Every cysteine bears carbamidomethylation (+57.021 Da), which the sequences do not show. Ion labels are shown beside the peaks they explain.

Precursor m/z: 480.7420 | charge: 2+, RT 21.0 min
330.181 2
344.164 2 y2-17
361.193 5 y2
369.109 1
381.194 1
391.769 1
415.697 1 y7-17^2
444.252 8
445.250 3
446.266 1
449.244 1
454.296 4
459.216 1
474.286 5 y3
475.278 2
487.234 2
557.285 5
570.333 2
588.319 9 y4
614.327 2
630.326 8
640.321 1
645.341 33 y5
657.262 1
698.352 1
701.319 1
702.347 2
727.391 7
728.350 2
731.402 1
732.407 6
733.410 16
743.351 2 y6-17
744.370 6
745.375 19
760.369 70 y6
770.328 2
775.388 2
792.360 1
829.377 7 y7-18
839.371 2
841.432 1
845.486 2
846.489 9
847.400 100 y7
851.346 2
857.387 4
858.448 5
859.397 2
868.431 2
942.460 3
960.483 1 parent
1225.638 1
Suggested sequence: LSDGNLWR 99%
Modified residues: none
Theoretical neutral mass: 959.4825 Da
Matched intensity: 61%
Cleavages seen: 6 of 7
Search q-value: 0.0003
Protein's organism: Periconia digitata

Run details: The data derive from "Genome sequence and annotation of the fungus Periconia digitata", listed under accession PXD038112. Species of origin: Periconia digitata. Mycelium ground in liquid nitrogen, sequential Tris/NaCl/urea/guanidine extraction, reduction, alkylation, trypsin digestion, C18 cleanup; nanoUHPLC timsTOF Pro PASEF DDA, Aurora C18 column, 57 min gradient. Peptides were generated by digestion with trypsin. Instrument of acquisition: timsTOF Pro.